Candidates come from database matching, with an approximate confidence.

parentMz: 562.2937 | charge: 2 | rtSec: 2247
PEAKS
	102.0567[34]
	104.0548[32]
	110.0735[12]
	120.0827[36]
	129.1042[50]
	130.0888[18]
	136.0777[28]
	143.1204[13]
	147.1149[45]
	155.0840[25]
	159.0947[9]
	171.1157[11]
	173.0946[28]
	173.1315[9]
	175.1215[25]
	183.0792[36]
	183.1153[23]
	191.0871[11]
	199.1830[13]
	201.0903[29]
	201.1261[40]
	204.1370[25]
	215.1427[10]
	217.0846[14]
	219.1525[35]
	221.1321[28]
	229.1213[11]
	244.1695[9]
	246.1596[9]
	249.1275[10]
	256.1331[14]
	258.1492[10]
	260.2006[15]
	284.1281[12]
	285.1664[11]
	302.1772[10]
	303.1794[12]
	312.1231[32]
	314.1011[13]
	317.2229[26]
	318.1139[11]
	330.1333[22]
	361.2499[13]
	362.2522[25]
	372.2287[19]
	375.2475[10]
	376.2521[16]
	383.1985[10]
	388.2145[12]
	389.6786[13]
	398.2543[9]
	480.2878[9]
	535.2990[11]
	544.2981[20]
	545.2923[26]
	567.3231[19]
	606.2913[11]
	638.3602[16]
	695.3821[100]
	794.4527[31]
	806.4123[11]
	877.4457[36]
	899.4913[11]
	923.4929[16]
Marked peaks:
y1 +K: 147.11
y2 +G: 204.14
y3 +L: 317.22
y4 +Y: 480.29
y5 +S: 567.32
y6 +A: 638.36
y7 +G: 695.38
y8 +V: 794.45
y9 +E: 923.49
b2 +EA: 201.09
b3 +E: 330.13
y1-H2O: 129.10
y1-NH3: 130.09
b2-H2O: 183.08
b3-H2O: 312.12
a1: 102.06
a2: 173.09
Imm-Y: 136.08
Interpretation: EAEVGASYLGK 99%
Intensity explained: 43% | Bonds covered: 9 of 10 | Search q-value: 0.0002 | Residues the ladder does not order: E1-A2

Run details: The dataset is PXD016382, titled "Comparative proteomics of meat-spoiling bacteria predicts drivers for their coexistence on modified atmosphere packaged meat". Conditions of this sample: material: bacterial cells; medium: meat simulation medium; time: exponential growth phase. The proteins underwent trypsin digestion. These are HCD spectra acquired on Q Exactive HF-X.